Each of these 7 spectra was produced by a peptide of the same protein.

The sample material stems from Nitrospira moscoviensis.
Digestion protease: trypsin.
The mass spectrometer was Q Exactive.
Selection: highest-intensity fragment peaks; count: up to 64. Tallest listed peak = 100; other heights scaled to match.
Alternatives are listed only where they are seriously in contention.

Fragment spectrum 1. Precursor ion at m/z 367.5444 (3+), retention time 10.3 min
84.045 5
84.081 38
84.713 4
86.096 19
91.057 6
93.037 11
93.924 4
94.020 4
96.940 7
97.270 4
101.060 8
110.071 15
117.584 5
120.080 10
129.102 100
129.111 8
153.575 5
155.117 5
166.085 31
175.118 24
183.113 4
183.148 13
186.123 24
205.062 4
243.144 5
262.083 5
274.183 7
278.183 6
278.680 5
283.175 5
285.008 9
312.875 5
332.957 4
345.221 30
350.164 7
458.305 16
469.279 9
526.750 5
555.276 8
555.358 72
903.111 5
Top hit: VM(ox)GGGKPIAVR [0.99]
Labelled peaks: [(84.081, "K-NH3 immonium"), (86.096, "L/I immonium"), (175.118, "y1"), (183.113, "b2-CH4SO"), (243.144, "int. GGK"), (262.083, "int. M(ox)GG"), (274.183, "y2"), (278.183, "y5^2"), (283.175, "int. GKP"), (345.221, "y3"), (458.305, "y4"), (555.358, "y5")]

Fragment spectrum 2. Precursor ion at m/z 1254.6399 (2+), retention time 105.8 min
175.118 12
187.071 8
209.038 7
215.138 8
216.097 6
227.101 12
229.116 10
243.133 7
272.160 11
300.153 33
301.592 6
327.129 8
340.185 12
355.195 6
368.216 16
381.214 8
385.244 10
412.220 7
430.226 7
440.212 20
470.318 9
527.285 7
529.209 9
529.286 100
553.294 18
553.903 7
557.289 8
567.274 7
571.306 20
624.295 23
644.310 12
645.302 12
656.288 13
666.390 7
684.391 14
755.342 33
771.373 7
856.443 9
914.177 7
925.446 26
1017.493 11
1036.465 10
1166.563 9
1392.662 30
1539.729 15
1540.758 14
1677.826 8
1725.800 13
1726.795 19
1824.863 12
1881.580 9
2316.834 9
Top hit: ADLLTGIVGEFPELQGIMGGEYAK [0.90]
Labelled peaks: [(187.071, "b2"), (215.138, "int. LT"), (227.101, "int. PE"), (229.116, "int. DL"), (243.133, "int. EL"), (272.160, "a3"), (300.153, "b3"), (340.185, "int. PEL"), (381.214, "y3"), (385.244, "int. LLTG"), (553.294, "b6-H2O"), (567.274, "y5"), (571.306, "b6"), (624.295, "y6"), (666.390, "b7-H2O"), (684.391, "b7"), (755.342, "y7"), (925.446, "y9"), (1036.465, "y10-NH3"), (1166.563, "y11"), (1392.662, "y13"), (1539.729, "y14"), (1725.800, "y16"), (1726.795, "y16+i"), (1824.863, "y17")]

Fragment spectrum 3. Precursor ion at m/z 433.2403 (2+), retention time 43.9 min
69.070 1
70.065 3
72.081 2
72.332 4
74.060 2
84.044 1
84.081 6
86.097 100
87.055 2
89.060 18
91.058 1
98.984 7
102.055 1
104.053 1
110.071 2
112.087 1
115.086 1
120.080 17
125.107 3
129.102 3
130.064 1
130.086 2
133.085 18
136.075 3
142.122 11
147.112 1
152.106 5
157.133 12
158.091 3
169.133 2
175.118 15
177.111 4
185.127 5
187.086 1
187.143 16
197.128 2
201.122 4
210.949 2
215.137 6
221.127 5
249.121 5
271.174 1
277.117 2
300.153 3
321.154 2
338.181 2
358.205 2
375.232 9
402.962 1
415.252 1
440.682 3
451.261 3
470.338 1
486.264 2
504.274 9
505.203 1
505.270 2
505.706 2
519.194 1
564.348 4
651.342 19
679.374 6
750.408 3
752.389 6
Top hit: LTFESIR [0.99]
Labelled peaks: [(74.060, "T immonium"), (84.044, "E-H2O immonium"), (86.097, "L/I immonium"), (102.055, "E immonium"), (112.087, "R-NH3 immonium"), (120.080, "F immonium"), (158.091, "y1-NH3"), (175.118, "y1"), (187.143, "a2"), (197.128, "b2-H2O"), (201.122, "int. SI"), (215.137, "b2"), (221.127, "int. TF-CO"), (249.121, "int. TF"), (271.174, "y2-NH3"), (277.117, "int. FE"), (358.205, "y3-NH3"), (375.232, "y3"), (486.264, "y4-H2O"), (504.274, "y4"), (651.342, "y5"), (752.389, "y6")]

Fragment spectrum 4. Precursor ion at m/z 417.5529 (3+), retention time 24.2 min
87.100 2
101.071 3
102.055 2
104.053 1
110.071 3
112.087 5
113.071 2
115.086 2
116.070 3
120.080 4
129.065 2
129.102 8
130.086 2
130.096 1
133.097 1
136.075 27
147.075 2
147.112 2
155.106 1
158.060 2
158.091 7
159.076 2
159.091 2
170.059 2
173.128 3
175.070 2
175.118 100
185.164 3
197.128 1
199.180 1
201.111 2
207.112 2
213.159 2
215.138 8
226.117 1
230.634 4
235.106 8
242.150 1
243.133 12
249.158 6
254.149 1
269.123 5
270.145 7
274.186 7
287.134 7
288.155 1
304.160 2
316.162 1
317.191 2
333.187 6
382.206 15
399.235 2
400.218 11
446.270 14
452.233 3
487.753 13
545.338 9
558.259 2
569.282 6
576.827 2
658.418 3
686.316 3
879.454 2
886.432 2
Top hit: LYASLQDRER [0.99]
Labelled peaks: [(101.071, "Q immonium"), (102.055, "E immonium"), (112.087, "R-NH3 immonium"), (136.075, "Y immonium"), (158.091, "y1-NH3"), (159.076, "int. AS"), (175.118, "y1"), (207.112, "int. YA-CO"), (230.634, "y3^2"), (235.106, "int. YA"), (242.150, "int. LQ"), (249.158, "a2"), (287.134, "y2-NH3"), (304.160, "y2"), (400.218, "int. ASLQ"), (452.233, "y7^2"), (487.753, "y8^2"), (558.259, "y4-NH3"), (569.282, "y9^2"), (686.316, "y5-NH3"), (886.432, "y7-NH3")]
Likely interfering peptide: SSLVLGTR (2+, m/z 416.75): b2 175.070, b3 288.155, y3 333.187, y4 446.270, y5 545.338, y6 658.418

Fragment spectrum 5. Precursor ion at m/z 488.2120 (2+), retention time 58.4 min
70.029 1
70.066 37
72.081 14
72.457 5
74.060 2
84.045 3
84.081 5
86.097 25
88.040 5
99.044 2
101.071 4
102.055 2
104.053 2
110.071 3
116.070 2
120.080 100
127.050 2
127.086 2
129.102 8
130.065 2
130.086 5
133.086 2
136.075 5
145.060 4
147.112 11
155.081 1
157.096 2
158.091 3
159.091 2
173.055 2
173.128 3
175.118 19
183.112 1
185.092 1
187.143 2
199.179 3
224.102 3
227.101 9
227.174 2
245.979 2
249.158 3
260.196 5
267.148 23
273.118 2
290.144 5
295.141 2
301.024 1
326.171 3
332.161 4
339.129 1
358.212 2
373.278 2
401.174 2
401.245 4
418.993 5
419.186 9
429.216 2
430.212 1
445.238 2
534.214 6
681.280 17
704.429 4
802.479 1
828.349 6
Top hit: FFFDEDR [0.99]
Labelled peaks: [(84.045, "E-H2O immonium"), (88.040, "D immonium"), (102.055, "E immonium"), (120.080, "F immonium"), (158.091, "y1-NH3"), (175.118, "y1"), (267.148, "a2"), (273.118, "y2-NH3"), (290.144, "y2"), (295.141, "b2"), (401.174, "y3-H2O"), (419.186, "y3"), (534.214, "y4"), (681.280, "y5"), (828.349, "y6")]

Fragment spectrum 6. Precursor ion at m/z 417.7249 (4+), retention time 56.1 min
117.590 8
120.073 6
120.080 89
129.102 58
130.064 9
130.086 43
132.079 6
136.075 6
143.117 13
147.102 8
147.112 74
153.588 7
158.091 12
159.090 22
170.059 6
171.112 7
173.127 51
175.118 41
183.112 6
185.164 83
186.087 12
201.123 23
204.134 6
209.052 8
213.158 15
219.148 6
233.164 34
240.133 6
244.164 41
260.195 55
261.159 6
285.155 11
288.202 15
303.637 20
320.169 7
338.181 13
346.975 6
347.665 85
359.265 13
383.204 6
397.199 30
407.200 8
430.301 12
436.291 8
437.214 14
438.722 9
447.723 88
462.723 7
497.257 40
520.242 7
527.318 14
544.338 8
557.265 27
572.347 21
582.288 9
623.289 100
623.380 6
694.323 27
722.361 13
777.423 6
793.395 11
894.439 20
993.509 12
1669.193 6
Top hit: TVHGLRDDVMNAVLK [0.99]
Labelled peaks: [(129.102, "y1-H2O"), (130.086, "y1-NH3"), (147.112, "y1"), (173.127, "a2"), (183.112, "b2-H2O"), (201.123, "b2"), (260.195, "y2"), (285.155, "int. NAV"), (320.169, "b3-H2O"), (338.181, "b3"), (359.265, "y3"), (430.301, "y4"), (437.214, "b12^3"), (438.722, "b8-H2O^2"), (447.723, "b8^2"), (497.257, "b9^2"), (527.318, "y5-NH3"), (544.338, "y5"), (894.439, "b8"), (993.509, "b9")]

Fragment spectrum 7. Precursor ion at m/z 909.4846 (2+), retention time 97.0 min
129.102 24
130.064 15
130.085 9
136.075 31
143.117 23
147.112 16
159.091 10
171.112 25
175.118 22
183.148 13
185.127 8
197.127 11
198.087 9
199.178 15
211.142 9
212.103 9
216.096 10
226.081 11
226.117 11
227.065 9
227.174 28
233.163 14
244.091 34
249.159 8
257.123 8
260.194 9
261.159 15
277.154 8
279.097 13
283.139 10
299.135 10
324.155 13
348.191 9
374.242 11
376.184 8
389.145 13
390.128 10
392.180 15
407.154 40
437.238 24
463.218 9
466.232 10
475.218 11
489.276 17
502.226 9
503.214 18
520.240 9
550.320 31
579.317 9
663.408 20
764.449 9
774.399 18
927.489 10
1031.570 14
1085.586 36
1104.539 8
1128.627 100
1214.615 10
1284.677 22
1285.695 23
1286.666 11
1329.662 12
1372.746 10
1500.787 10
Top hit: QDYLAVPPEILITSMK [0.99]
Labelled peaks: [(129.102, "y1-H2O"), (130.085, "y1-NH3"), (136.075, "Y immonium"), (147.112, "y1"), (216.096, "a2"), (226.081, "b2-H2O"), (227.065, "b2-NH3"), (244.091, "b2"), (324.155, "int. PPE"), (348.191, "int. YLA"), (389.145, "b3-H2O"), (390.128, "b3-NH3"), (392.180, "int. DYL"), (407.154, "b3"), (437.238, "int. PPEI"), (463.218, "int. DYLA"), (466.232, "y4"), (502.226, "b4-H2O"), (503.214, "b4-NH3"), (520.240, "b4"), (550.320, "int. PPEIL"), (579.317, "y5"), (663.408, "int. PPEILI"), (1031.570, "y9"), (1128.627, "y10")]
Likely interfering peptide: ILFLDEPTLGLDVQSR (2+, m/z 908.49): y1 175.118, b2 227.174, b3 374.242, y4 489.276, y10 1085.586, y12 1329.662

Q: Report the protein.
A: Glycine--tRNA ligase beta subunit (glyS, A0A0K2GG37).

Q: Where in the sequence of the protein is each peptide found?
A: LTFESIR (70-76), VMGGGKPIAVR (221-231), QDYLAVPPEILITSMK (297-312), FFFDEDR (363-369), ADLLTGIVGEFPELQGIMGGEYAK (430-453), TVHGLRDDVMNAVLK (579-593), LYASLQDRER (658-667).

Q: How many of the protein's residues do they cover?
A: 90 of 736 amino acid residues (12%).